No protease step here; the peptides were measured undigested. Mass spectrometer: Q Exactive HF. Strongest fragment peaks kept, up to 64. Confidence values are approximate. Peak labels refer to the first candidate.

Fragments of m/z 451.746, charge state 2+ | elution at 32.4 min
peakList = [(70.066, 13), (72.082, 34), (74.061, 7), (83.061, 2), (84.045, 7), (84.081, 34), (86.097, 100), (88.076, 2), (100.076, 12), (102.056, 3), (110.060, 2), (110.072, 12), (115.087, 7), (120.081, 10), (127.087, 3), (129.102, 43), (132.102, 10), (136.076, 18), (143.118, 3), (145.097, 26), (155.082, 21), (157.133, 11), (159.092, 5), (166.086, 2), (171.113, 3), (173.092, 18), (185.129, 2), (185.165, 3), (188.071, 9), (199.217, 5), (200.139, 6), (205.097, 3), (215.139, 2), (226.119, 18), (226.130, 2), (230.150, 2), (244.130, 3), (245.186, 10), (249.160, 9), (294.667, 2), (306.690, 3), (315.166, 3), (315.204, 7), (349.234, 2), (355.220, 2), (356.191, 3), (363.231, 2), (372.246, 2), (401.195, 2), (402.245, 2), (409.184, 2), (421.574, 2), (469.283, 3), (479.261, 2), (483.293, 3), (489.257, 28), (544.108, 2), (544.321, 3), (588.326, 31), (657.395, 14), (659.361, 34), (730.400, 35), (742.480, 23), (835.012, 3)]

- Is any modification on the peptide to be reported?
  None.

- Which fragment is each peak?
  205.10 y1 +W; 489.26 y4 +ARG; 588.33 y5 +V; 294.67 y5^2; 659.36 y6 +A; 730.40 y7 +A; 173.09 b2 +AT; 244.13 b3 +A; 315.17 b4 +A; 401.20 y3-NH3; 155.08 b2-H2O; 226.12 b3-H2O; 145.10 a2; 72.08 Imm-V; 74.06 Imm-T; 159.09 Imm-W

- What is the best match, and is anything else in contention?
  1. ATAAVARGW 0.99

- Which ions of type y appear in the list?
  y1, y4, y5, y6 and y7.